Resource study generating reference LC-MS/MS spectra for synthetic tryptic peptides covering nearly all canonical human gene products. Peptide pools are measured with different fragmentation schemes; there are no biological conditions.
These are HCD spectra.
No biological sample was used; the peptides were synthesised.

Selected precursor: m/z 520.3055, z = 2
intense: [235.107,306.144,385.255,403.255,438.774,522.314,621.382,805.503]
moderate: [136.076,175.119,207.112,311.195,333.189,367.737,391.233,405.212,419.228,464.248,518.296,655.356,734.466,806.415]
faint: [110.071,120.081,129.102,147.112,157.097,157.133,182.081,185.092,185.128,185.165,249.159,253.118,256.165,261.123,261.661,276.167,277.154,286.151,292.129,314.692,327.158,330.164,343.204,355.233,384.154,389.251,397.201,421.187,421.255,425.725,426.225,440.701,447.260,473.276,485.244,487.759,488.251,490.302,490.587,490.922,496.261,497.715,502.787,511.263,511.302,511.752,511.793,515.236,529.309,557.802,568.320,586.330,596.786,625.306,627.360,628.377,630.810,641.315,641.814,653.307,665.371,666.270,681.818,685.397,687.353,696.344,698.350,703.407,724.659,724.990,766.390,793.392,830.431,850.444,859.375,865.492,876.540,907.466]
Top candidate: YAAIVHPLR
Estimated confidence: 99%
Elemental formula: C49H78N14O11
Monoisotopic mass: 1038.5974 Da
Mass error: -1.0 ppm
Matched intensity: 77%
Bond coverage: 7 of 8
Observed mass: 1038.596 Da
Order not shown by the fragments: P7-L8
Explained peaks:
* 110.071 = imm. H
* 136.076 = imm. Y
* 157.133 = int AI-CO
* 175.119 = y1
* 185.128 = int AI
* 207.112 = a2
* 235.107 = b2
* 256.165 = int AAI
* 261.661 = y4 2+
* 306.144 = b3
* 311.195 = y5 2+
* 355.233 = int AAIV
* 367.737 = y6 2+
* 385.255 = y3
* 391.233 = a4
* 403.255 = y7 2+
* 419.228 = b4
* 421.255 = int AIVH
* 438.774 = y8 2+
* 490.302 = a5
* 511.302 = precursor-H2O 2+
* 511.793 = precursor-NH3 2+
* 518.296 = b5
* 522.314 = y4
* 621.382 = y5
* 627.360 = a6
* 655.356 = b6
* 734.466 = y6
* 805.503 = y7
* 865.492 = b8
* 876.540 = y8